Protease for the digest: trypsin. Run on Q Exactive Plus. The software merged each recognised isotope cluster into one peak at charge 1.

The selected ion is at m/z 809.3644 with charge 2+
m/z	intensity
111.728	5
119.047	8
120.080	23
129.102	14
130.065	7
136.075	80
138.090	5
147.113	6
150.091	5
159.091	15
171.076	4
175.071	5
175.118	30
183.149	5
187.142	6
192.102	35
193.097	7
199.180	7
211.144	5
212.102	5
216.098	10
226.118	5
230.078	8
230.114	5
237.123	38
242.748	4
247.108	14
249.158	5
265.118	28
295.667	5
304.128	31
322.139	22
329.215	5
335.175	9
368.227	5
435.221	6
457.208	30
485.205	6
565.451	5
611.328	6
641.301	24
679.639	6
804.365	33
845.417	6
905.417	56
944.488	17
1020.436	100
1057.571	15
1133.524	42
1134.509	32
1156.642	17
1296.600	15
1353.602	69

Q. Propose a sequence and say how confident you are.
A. YTGYIDTYGFFDR (99%)

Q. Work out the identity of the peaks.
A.
120.080  imm. F
136.075  imm. Y
175.118  y1+
237.123  a2+
247.108  b2-H2O+
265.118  b2+
304.128  b3-H2O+
322.139  b3+
435.221  internal-TGYI
457.208  a4+
485.205  b4+
641.301  y5+
804.365  y6+
905.417  y7+
1020.436  y8+
1133.524  y9+
1296.600  y10+
1353.602  y11+